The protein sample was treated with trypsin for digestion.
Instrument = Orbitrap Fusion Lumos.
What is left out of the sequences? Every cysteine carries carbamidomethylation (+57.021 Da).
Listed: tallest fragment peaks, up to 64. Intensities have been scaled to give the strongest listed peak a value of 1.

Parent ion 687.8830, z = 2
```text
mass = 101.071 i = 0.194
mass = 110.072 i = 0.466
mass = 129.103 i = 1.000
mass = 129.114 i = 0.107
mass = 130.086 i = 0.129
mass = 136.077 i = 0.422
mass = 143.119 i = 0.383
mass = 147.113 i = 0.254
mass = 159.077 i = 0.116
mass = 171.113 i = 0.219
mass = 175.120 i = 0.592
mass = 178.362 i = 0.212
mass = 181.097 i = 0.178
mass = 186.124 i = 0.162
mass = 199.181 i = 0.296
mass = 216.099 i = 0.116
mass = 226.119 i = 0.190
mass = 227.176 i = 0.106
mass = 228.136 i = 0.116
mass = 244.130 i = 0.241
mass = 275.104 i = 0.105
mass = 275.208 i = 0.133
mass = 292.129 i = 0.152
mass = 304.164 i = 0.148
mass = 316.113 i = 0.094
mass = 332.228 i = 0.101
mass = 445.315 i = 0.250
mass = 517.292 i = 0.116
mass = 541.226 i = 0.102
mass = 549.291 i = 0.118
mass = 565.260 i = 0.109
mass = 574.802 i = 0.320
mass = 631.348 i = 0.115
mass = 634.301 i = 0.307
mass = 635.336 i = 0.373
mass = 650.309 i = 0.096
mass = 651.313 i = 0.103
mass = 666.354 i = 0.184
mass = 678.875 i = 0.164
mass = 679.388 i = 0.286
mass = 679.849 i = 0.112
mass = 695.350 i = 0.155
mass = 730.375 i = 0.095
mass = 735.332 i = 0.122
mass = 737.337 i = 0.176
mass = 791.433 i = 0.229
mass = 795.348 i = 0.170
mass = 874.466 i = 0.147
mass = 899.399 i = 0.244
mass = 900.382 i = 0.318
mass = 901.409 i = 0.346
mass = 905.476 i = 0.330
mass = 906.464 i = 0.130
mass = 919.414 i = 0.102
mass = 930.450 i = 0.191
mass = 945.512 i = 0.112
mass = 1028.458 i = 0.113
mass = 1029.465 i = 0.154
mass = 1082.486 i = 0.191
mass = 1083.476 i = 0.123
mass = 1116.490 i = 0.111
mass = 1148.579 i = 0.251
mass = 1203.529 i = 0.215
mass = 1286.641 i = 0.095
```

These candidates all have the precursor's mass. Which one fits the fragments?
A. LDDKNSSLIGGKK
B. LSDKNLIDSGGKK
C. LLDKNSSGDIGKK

Best fit: C
Count of matched b and y ions: 4 for A, 4 for B and 12 for C.

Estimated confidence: confident
Interpreted peaks:
129.103 → y1-18
905.476 → y9
574.802 → y11^2+
199.181 → a2
147.113 → y1
1148.579 → y11
445.315 → y4
791.433 → y8
930.450 → b9
678.875 → parent-18^2+
275.208 → y2
130.086 → y1-17
517.292 → y10^2+
631.348 → y12^2+
227.176 → b2
332.228 → y3